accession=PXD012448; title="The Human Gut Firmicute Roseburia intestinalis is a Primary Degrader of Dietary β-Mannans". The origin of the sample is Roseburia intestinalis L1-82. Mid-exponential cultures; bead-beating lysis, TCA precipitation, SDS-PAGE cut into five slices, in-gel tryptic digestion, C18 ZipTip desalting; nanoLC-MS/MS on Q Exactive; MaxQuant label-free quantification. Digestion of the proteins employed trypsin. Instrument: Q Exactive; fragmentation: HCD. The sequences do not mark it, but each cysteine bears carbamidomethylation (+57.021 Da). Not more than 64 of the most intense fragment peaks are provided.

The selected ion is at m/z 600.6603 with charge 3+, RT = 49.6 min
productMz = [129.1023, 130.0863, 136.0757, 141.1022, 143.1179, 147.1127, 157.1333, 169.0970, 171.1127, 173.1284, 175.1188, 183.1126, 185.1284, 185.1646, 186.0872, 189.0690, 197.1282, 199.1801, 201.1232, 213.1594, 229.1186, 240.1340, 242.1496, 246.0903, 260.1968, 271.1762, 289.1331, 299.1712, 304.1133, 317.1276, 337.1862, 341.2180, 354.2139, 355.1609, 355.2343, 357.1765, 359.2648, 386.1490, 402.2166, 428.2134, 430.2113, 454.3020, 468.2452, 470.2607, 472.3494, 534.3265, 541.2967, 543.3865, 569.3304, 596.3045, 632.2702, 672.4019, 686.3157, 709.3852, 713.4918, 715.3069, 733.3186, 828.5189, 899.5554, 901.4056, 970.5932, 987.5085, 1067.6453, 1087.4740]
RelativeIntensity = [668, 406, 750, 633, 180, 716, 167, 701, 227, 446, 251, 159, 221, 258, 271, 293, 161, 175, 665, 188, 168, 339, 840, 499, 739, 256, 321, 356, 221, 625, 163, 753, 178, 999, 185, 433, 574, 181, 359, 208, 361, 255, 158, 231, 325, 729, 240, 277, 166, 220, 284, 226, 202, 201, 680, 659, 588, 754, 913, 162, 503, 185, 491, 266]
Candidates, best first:
- MGGALSN(+0.98)TPAADLGAIVIK [95%]
Elemental formula: C78H134N20O26S | Calculated mass: 1798.9499 Da | Precursor mass error: +5.1 ppm | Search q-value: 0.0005 | Residues the ladder does not order: M1-G2, S6-N7, L13-G14
Ion assignments:
- 129.1023: y_1-H2O
- 130.0863: y_1-NH3
- 141.1022: int. PA-CO
- 143.1179: int. LG-CO
- 147.1127: y_1
- 157.1333: int. AL-CO
- 169.0970: int. PA
- 171.1127: int. LG
- 173.1284: int. LS-CO
- 183.1126: int. LS-H2O
- 185.1284: int. AL
- 185.1646: int. IV-CO
- 186.0872: int. GGA
- 189.0690: b_2
- 201.1232: int. LS
- 213.1594: int. IV
- 229.1186: int. DL
- 240.1340: int. PAA
- 242.1496: int. GAL
- 246.0903: b_3
- 260.1968: y_2
- 289.1331: a_4
- 299.1712: int. GGAL
- 304.1133: int. SN(+0.98)T
- 317.1276: b_4
- 341.2180: int. GAIV
- 355.1609: int. PAAD
- 355.2343: int. LGAI
- 357.1765: int. ADLG
- 359.2648: y_3
- 402.2166: a_5
- 430.2113: b_5
- 468.2452: int. PAADL
- 472.3494: y_4
- 534.3265: y_11^2
- 543.3865: y_5
- 632.2702: b_7
- 713.4918: y_7
- 715.3069: b_8-H2O
- 733.3186: b_8
- 828.5189: y_8
- 899.5554: y_9
- 901.4056: b_10
- 970.5932: y_10
- 1067.6453: y_11
- 1087.4740: b_12